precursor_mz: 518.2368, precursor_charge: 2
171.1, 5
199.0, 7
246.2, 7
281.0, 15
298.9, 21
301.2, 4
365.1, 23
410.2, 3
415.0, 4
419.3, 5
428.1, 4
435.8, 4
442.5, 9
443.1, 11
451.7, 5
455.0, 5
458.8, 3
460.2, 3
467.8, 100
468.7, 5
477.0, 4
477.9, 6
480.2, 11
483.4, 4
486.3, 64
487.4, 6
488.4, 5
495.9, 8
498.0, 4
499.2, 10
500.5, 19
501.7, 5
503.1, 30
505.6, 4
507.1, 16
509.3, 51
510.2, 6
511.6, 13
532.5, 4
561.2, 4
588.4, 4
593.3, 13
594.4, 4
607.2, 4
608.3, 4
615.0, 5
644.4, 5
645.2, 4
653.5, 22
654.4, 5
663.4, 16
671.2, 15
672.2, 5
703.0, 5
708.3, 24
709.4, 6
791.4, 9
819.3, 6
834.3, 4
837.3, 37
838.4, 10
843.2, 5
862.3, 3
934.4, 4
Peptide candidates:
1. TPEDLDAM(+15.99)K (99%)
Modified residues: oxidation on M8
Mass error: +0.0 ppm
Explained intensity: 45%
Bond coverage: 6 of 8
From protein: Pyruvate, phosphate dikinase (KP509_21G000900, A0A8T2S8S2)
Residues: 371-379
Organism: Ceratopteris richardii
Neutral mass: 1034.459 Da
Labelled peaks: 171.1 [a2] | 199.0 [b2] | 365.1 [y3] | 443.1 [b4] | 467.8 [y8++] | 480.2 [y4] | 509.3 [prec-H2O++] | 593.3 [y5] | 594.4 [y5 isotope] | 671.2 [b6] | 672.2 [b6 isotope] | 708.3 [y6] | 709.4 [y6 isotope] | 819.3 [y7-H2O] | 837.3 [y7] | 838.4 [y7 isotope] | 934.4 [y8]

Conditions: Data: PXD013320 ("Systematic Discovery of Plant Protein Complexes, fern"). Sample organism: Ceratopteris richardii. Conditions of this sample: run type: fraction series; material: frond extract; extract: native extract, size exclusion chromatography. Proteins were subjected to digestion with trypsin. Spectra were acquired on Orbitrap Fusion. MS2 resolution: low (0.5 m/z tolerance).